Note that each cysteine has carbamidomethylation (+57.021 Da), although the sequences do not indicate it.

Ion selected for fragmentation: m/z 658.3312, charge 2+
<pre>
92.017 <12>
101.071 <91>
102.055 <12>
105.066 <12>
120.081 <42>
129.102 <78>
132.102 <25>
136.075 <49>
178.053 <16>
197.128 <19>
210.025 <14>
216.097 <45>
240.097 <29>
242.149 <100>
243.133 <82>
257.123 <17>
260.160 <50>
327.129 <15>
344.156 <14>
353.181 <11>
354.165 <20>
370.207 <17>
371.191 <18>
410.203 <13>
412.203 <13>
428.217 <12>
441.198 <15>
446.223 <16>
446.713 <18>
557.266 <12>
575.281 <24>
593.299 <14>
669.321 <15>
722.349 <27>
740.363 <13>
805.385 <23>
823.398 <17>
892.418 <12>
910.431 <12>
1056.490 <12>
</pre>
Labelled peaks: 132.102 y1 +L; 260.160 y2 +Q; 446.223 b4; 593.299 b5 +F; 740.363 b6 +F; 1056.490 b9 +TSQ; 242.149 y2-H2O; 243.133 y2-NH3; 370.207 y3-H2O; 371.191 y3-NH3; 428.217 b4-H2O; 575.281 b5-H2O; 722.349 b6-H2O; 823.398 b7-H2O; 412.203 b7-H2O++; 910.431 b8-H2O; 102.055 a1; 344.156 internal SQQ; 101.071 Imm-Q; 120.081 Imm-F
Putative peptide: ETKSFFTSQQL (prob. 0.99)
Chemical formula: C59H90N14O20 | Precursor mass error: +1.7 ppm | Bonds covered: 5 of 10 | Source protein: Ferrochelatase, mitochondrial (FECH, P22830)

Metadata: The study's record names Homo sapiens and Mus musculus. Protease for the digest: trypsin. MS/MS acquired on Q Exactive.